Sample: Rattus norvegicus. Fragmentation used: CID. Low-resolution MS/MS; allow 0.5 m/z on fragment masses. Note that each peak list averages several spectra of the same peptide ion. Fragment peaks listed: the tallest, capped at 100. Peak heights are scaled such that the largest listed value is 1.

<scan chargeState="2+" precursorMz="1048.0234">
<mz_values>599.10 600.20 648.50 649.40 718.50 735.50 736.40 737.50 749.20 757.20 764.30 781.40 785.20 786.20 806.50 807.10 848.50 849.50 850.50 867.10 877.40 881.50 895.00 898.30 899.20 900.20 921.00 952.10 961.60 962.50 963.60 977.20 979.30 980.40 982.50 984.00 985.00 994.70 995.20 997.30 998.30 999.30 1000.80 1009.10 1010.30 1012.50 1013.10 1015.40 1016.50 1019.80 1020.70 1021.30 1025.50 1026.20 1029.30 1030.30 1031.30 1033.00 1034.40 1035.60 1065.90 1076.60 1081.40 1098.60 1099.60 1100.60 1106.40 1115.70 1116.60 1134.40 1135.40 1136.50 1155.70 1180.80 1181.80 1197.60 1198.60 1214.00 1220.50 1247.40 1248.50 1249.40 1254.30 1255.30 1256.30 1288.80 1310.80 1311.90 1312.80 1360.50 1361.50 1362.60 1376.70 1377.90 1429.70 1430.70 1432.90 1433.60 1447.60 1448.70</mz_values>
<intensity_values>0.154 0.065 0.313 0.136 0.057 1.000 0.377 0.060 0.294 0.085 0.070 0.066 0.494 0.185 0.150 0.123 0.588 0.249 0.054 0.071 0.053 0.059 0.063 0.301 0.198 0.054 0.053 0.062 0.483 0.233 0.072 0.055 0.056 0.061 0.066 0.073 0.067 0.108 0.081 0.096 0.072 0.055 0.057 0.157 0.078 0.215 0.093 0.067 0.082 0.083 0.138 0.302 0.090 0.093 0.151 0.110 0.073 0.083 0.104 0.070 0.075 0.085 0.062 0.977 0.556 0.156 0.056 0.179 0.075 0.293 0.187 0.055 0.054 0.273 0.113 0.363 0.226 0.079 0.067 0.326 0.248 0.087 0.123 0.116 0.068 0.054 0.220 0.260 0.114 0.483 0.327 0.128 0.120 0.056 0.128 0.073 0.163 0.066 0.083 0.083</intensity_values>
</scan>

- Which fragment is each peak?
  648.50 y5, 735.50 y6 +S, 848.50 y7 +I, 961.60 y8 +L, 1098.60 y9 +H, 1197.60 y10 +V, 1310.80 y11 +L, 806.50 y13++ +DW, 599.10 b5, 785.20 b6 +W, 898.30 b7 +L, 997.30 b8 +V, 1134.40 b9 +H, 1247.40 b10 +L, 1360.50 b11 +I, 1447.60 b12 +S, 881.50 b7-NH3, 979.30 b8-H2O, 980.40 b8-NH3, 1429.70 b12-H2O, 757.20 a6, 600.20 b5 M+1, 649.40 y5 M+1, 736.40 y6 M+1, 786.20 b6 M+1, 849.50 y7 M+1, 899.20 b7 M+1, 962.50 y8 M+1, 998.30 b8 M+1, 1099.60 y9 M+1, 1135.40 b9 M+1, 1198.60 y10 M+1, 1248.50 b10 M+1, 1361.50 b11 M+1, 1448.70 b12 M+1

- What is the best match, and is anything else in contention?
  {"Q[-17.0265]WADDWLVHLISPNVYR": "99%"}

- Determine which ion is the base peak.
  m/z 735.50 is y6: the last 6 residues (SPNVYR), charge 1+.

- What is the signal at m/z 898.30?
  mz=898.30; ion=b7; description=the first 7 residues (QWADDWL), charge 1+

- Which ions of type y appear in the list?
  y5, y6, y7, y8, y9, y10, y11 and y13.

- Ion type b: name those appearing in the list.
  b5, b6, b7, b8, b9, b10, b11 and b12.